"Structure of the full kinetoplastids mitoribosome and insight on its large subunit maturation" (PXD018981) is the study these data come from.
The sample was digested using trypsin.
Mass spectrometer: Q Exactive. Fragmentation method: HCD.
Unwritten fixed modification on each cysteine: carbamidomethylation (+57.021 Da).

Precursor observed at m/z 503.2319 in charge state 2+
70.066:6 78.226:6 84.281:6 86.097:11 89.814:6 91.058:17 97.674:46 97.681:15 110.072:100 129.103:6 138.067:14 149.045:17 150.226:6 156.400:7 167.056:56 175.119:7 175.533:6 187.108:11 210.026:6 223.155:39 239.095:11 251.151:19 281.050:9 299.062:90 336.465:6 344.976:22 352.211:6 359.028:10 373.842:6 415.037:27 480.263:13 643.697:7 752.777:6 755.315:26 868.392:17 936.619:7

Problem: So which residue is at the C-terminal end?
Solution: Arginine (R)

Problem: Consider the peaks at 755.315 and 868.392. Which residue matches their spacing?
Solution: With a residue mass of 113.084, leucine or isoleucine (L/I) matches the gap of 113.077.

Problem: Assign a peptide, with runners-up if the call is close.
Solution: HLCDAYAR (confidence 99%)

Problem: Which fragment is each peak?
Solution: immonium L/I (86.097), immonium H (110.072), y_1 (175.119), a_2 (223.155), b_2 (251.151), y_6 (755.315), y_7 (868.392)

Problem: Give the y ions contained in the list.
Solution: y1, y6 and y7.

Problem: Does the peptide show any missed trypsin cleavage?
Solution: No.

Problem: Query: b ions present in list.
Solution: b2.